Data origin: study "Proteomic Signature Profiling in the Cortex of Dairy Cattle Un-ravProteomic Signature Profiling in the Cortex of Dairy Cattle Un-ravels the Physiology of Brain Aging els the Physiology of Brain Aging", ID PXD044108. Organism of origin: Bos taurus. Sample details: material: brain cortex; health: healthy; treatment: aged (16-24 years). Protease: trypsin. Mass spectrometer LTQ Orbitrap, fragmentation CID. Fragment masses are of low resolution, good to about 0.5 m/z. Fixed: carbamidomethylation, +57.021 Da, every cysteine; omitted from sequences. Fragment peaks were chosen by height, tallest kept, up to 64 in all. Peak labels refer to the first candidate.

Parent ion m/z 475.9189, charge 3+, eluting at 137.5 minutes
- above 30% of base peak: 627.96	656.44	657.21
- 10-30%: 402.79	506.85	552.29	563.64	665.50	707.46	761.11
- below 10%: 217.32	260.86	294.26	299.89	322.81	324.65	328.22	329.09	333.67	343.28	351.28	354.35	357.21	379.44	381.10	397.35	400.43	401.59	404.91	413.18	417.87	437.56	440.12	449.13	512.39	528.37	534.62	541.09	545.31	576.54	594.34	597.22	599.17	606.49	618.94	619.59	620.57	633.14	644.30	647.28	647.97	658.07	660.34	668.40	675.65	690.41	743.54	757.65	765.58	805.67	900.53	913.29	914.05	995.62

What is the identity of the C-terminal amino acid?
Lysine [K].

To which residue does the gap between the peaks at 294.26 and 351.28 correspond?
The residue matching the gap of 57.02 is glycine (G), residue mass 57.02.

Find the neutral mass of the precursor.
1424.735 Da; that is (m/z − 1.00728) times 3.

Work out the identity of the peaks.
y2 (294.26); y3 (351.28); y5 (552.29); y6 (665.50); y8++ (397.35); y12++ (606.49); b4 (449.13); b7 (690.41); b8 (761.11)

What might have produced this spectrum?
1. VDFSLAGALNSGFK [high]

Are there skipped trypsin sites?
Missed sites: 0.

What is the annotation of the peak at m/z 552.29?
The m/z 552.29 peak is y5, meaning the last 5 residues (NSGFK), charge 1+.

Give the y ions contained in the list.
y2, y3, y5, y6, y8 and y12.

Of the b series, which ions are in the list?
b4, b7 and b8.